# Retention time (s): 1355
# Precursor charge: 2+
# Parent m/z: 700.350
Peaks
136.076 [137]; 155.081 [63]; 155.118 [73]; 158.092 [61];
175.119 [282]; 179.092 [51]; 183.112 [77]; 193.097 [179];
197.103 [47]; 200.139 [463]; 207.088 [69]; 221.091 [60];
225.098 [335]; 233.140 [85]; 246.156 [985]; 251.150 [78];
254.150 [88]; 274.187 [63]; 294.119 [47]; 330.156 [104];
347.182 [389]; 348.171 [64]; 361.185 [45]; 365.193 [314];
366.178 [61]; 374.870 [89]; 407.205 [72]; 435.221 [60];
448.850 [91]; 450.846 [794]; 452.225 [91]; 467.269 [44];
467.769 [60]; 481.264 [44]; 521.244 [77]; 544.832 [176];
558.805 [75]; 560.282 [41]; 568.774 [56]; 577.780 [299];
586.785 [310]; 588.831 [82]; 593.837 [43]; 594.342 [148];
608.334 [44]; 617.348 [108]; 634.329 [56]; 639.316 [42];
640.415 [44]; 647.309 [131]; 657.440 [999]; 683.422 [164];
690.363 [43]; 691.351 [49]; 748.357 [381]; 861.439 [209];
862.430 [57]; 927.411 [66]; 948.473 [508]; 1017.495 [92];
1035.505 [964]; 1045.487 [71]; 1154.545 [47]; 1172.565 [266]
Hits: {"NIHSSITSAQDAR": "near certain"}
Matched intensity: 59% | Backbone bonds with an ion: 10 of 12 | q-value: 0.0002 | Protein match: CCT-theta (PTSG_12673, F2UHS5) | Protein positions: 228-240 | Species: Salpingoeca rosetta | Observed mass: 1398.685 Da | Order not fixed by the main ion series: N1-I2, A9-Q10
Assigned peaks: y1-NH3 at 158.092, y1 at 175.119, HS-CO internal at 197.103, a2 at 200.139, HS-H2O internal at 207.088, HS internal at 225.098, y2 at 246.156, IH internal at 251.150, b3-H2O at 347.182, y3 at 361.185, b3 at 365.193, b4 at 452.225, b5-H2O at 521.244, y5 at 560.282, b11-H2O^2 at 568.774, b11^2 at 577.780, y11^2 at 586.785, b6-H2O at 634.329, y6 at 647.309, y7 at 748.357, y8 at 861.439, y9 at 948.473, y10-H2O at 1017.495, y10 at 1035.505, b11 at 1154.545, y11 at 1172.565

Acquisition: Cleavage enzyme: trypsin.